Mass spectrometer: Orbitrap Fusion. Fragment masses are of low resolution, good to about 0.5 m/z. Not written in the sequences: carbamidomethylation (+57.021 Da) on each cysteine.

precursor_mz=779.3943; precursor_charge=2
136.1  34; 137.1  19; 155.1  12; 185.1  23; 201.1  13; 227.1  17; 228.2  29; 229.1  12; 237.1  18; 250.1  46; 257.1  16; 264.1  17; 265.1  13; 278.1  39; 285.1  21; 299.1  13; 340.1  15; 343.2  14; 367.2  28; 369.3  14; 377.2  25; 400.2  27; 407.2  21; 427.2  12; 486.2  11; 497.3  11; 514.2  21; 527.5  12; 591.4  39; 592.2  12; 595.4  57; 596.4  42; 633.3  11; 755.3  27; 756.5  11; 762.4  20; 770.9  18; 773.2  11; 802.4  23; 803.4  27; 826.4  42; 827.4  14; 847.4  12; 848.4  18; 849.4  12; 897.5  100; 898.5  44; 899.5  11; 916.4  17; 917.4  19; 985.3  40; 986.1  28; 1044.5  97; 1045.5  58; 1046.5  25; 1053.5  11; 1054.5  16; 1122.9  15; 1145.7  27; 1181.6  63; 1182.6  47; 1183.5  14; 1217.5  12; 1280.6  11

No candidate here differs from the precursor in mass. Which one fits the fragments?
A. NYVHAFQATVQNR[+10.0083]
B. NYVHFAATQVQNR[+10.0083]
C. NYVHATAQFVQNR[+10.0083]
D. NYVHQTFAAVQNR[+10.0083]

B
Series b and y, matched ions: 12 for A, 15 for B, 11 for C and 11 for D.

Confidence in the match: 99%
Ion assignments:
- 185.1: y1
- 299.1: y2
- 427.2: y3
- 755.3: y6
- 826.4: y7
- 897.5: y8
- 1044.5: y9
- 1181.6: y10
- 591.4: y10²⁺
- 1280.6: y11
- 278.1: b2
- 377.2: b3
- 514.2: b4
- 803.4: b7
- 497.3: b4-NH3
- 250.1: a2
- 486.2: a4
- 633.3: a5
- 136.1: Imm-Y
- 756.5: y6 13C
- 827.4: y7 13C
- 898.5: y8 13C
- 1045.5: y9 13C
- 1182.6: y10 13C